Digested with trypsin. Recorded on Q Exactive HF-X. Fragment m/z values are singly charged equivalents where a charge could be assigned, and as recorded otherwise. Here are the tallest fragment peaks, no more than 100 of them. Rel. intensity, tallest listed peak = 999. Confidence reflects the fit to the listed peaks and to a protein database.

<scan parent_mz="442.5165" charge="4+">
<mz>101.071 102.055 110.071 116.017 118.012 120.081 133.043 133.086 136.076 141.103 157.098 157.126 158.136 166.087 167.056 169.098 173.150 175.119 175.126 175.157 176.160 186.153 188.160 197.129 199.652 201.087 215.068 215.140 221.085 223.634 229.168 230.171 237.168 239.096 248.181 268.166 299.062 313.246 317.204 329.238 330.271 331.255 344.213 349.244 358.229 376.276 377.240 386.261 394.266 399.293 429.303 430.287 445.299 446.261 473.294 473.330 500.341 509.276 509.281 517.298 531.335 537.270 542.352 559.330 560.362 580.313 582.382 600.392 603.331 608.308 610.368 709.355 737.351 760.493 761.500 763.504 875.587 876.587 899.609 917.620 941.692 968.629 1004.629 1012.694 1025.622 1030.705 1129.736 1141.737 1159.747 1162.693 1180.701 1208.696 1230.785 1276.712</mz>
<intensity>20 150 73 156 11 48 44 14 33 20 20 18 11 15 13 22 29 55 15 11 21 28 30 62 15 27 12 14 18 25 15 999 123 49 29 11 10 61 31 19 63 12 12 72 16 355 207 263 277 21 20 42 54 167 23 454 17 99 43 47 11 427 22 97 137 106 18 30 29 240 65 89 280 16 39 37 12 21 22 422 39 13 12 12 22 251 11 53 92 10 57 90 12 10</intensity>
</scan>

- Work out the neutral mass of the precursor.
  Using (m/z − 1.00728) × 4, the mass is 1766.037 Da.

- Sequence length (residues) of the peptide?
  Its length is 9 residues.

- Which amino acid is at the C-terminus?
  Residue: lysine (K).

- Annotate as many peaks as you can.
  102.055 [Imm-E] | 120.081 [Imm-F] | 133.043 [Imm-C(cam)] | 201.087 [int AE] | 230.171 [intact tag] | 237.168 [y2++] | 349.244 [a1] | 376.276 [y1] | 377.240 [b1] | 445.299 [int K(tmt)S] | 473.330 [y2] | 509.276 [a2] | 537.270 [b2] | 542.352 [y3-H2O] | 560.362 [y3] | 580.313 [a3] | 582.382 [int EIK(tmt)-H2O] | 600.392 [int EIK(tmt)] | 608.308 [b3] | 709.355 [a4] | 737.351 [b4] | 899.609 [y4-H2O] | 917.620 [y4] | 1012.694 [y5-H2O] | 1030.705 [y5] | 1141.737 [y6-H2O] | 1159.747 [y6] | 1230.785 [y7] | 1276.712 [b7-H2O]

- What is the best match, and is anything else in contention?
  - (tmt)-FC(cam)AEIK(tmt)SPK(tmt) (confidence 99%)

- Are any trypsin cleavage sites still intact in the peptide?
  Uncut after K6; total 1.

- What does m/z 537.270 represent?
  The ion b2 gives the peak at m/z 537.270; it corresponds to the first 2 residues (FC), charge 1+.